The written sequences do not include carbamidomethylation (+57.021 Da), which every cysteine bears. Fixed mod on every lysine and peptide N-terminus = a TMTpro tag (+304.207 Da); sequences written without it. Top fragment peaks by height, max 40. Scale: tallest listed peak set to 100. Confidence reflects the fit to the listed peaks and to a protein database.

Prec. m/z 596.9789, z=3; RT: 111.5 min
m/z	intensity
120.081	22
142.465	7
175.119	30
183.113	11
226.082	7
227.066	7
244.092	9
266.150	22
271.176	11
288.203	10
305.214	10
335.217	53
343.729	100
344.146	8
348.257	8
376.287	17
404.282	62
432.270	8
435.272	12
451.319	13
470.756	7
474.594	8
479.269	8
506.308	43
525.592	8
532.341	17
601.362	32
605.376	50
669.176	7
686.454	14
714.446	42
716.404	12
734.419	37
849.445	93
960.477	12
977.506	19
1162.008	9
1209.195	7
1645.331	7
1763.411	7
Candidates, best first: {"VQS(ph)LQDEVAFLR": "firm"}
Chemical formula: C70[13C]7H127N18[15N]2O26P | Monoisotopic mass: 1787.9144 Da | Cleavages seen: 10 of 11 | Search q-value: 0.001 | Protein match: Neurofilament medium polypeptide (Nefm, P12839) | Location: 223-234 | Measured neutral mass: 1787.915 Da
Assigned peaks:
120.081,Imm-F
175.119,y(1)
244.092,int(QD)
271.176,y(2)-NH3
288.203,y(2)
305.214,tag ion
344.146,int(DEV)
376.287,a(1)
404.282,b(1)
435.272,y(3)
506.308,y(4)
532.341,b(2)
601.362,b(3)-H3PO4
605.376,y(5)
714.446,b(4)-H3PO4
716.404,y(6)-H2O
734.419,y(6)
849.445,y(7)
960.477,y(8)-NH3
977.506,y(8)

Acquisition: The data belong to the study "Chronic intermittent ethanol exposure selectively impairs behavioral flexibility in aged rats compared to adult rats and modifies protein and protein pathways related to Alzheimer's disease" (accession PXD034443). The material is from Rattus norvegicus. Recorded for this sample: material: hippocampus; time: aged (70 weeks old at start); extract: phosphopeptide enrichment; tmt mix: ethanol gavage and water gavage rats; fraction: 11. Digestion of the proteins employed trypsin. Acquired on Q Exactive HF.